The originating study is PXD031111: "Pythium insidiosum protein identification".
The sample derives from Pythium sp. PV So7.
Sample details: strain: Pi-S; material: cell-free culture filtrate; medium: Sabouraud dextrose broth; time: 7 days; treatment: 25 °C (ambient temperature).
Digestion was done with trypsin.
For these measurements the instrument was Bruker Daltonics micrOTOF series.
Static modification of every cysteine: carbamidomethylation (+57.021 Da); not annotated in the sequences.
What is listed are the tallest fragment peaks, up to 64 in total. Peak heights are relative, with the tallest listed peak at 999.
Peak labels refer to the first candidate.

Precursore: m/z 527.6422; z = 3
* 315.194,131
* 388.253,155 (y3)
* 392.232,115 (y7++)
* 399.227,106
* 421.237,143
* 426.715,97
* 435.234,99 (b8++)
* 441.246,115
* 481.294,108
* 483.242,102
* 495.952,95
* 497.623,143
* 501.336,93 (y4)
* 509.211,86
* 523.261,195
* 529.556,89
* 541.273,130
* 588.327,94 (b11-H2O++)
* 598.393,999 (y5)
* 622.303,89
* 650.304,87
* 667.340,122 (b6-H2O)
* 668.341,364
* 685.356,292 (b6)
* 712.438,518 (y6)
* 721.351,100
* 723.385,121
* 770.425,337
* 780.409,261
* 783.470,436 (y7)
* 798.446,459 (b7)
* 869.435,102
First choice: QKELEGIANPILQK - 90%
PTMs: none; Chemical formula: C70H121N19O22; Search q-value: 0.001; Neutral mass: 1579.905 Da